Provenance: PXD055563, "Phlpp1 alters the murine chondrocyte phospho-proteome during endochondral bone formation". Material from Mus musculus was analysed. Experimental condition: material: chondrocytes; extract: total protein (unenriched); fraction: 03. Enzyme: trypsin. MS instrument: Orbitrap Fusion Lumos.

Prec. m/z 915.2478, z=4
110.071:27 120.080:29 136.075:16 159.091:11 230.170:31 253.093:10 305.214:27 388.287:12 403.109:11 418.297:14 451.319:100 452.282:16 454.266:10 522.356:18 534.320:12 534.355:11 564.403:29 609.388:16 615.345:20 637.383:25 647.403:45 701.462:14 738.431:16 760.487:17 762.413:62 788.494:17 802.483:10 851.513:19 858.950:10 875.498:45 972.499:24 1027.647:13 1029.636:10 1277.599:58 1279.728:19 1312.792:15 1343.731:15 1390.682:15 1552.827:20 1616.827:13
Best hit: (+304.21)-FYFIGDDDLLEILGQSTNPSVIQSHLK(+304.21)
Estimated probability: 90%
Elemental formula: C155[13C]14H263N35[15N]4O50
Monoisotopic mass: 3656.9587 Da
Share of listed intensity explained: 57%
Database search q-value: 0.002
Species: Mus musculus
Measured neutral mass: 3656.962 Da
Peak identities: {"451.319": "y1", "762.413": "b3", "1277.599": "b8", "875.498": "b4", "564.403": "y2", "120.080": "imm. F", "110.071": "imm. H", "305.214": "tag ion", "615.345": "b2", "788.494": "y4", "136.075": "imm. Y", "452.282": "b1", "1312.792": "y9", "1390.682": "b9", "701.462": "y3", "403.109": "internal GDDD", "1029.636": "y6"}